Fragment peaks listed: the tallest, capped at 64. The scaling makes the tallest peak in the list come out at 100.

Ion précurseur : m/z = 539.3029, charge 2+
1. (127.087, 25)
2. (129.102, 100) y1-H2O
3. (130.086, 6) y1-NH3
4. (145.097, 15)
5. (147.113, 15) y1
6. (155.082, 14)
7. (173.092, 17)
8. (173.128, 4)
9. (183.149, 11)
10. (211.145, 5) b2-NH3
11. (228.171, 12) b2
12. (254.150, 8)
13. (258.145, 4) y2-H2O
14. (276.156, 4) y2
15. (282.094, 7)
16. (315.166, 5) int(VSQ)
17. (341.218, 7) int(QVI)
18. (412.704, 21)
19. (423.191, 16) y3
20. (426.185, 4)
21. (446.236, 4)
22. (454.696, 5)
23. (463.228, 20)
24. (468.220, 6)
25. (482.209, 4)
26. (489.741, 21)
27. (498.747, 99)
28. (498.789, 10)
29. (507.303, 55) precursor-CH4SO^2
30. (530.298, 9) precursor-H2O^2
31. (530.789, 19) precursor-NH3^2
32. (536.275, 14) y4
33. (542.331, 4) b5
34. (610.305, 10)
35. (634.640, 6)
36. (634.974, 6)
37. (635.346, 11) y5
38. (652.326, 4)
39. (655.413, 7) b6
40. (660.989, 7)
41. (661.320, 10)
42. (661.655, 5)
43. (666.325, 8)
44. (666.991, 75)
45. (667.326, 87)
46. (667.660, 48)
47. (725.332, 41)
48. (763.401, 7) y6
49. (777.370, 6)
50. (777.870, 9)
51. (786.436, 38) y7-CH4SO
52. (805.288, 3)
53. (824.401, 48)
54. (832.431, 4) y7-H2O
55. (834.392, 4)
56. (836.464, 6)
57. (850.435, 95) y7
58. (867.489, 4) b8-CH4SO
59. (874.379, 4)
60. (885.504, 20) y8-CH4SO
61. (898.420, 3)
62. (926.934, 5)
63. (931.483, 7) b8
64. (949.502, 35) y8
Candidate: KVSQVIM[+15.9949]EK 0.99
Elemental formula: C46H84N12O15S
Precursor error: +1.2 ppm
Share of listed intensity explained: 42%
Backbone bonds with an ion: 8 of 8
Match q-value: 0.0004
From protein: PC4 and SFRS1-interacting protein (PSIP1, O75475)
Residues: 407-415
Taxon: Homo sapiens

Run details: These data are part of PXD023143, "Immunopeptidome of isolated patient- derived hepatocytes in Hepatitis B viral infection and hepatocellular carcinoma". Species: Homo sapiens. Sample conditions: extract: HLA-I bound peptides (immunoprecipitation). Digestion enzyme: none used. Spectra were acquired by HCD fragmentation; the instrument was Orbitrap Fusion Lumos.